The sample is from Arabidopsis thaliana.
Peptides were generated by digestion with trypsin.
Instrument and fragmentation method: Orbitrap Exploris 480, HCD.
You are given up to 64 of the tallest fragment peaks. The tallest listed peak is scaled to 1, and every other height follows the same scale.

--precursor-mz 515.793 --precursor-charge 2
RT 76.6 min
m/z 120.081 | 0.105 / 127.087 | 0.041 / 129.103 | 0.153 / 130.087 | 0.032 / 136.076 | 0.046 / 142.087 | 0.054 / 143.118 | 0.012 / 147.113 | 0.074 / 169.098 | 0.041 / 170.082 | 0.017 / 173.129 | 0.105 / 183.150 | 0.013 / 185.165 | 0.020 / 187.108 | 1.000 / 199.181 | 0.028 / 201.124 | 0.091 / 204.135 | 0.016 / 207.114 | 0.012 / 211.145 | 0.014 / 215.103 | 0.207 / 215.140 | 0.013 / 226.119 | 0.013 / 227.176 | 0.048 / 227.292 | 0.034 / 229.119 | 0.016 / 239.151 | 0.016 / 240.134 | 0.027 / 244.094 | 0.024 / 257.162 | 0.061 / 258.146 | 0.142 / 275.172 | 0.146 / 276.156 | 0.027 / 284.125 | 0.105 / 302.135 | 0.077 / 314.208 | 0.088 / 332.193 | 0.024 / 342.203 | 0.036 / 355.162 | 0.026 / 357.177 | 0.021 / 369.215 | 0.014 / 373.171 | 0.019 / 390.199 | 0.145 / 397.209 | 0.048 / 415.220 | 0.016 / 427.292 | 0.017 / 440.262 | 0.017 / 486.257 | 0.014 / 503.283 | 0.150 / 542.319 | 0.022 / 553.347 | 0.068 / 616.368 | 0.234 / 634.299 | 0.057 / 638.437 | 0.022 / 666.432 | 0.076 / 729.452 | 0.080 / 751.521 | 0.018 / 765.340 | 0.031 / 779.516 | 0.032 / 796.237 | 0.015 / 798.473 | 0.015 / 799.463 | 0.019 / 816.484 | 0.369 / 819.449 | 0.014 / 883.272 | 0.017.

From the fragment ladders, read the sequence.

Charge 2+ and m/z 515.793 put the neutral mass of the precursor at 1029.571 Da.

y-ion ladder, read starting at the C-terminus, from H2O plus a proton (19.018):
y1 147.113: +128.095 = K
y2 275.172: +128.059 = Q
y3 390.199: +115.027 = D
y4 503.283: +113.084 = L/I
y5 616.368: +113.085 = L/I
y6 729.452: +113.084 = L/I
y7 816.484: +87.032 = S
Between the last y ion and the whole peptide (MH+): 214.09 = a gap (could be D + V, in either order)

Starting from a proton (1.007), the b series reads from the N-terminus:
b2 215.103: +214.096 = a gap (could be D + V, in either order)
b3 302.135: +87.032 = S
b4 415.220: +113.085 = L/I

Result: [214.096]SLLLDQK, incomplete where a mass is shown. I and L are not distinguished.

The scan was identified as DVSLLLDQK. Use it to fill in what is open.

214.096: DV, 214.095 by calculation
Whole peptide: calculated 1029.571 Da, measured 1029.571.

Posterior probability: 99%
Explained peaks:
ion	m/z
y1-H2O	129.10
y1-NH3	130.09
y1	147.11
internal SL-CO	173.13
a2	187.11
internal LL-CO	199.18
internal SL	201.12
b2	215.10
internal LL	227.18
internal LD	229.12
internal DQ	244.09
y2-H2O	257.16
y2-NH3	258.15
y2	275.17
b3-H2O	284.13
b3	302.14
internal SLL	314.21
internal LLD	342.20
internal LDQ	357.18
y3-NH3	373.17
y3	390.20
b4-H2O	397.21
b4	415.22
internal SLLL	427.29
y4-NH3	486.26
y4	503.28
y5	616.37
y6	729.45
y7-H2O	798.47
y7-NH3	799.46
y7	816.48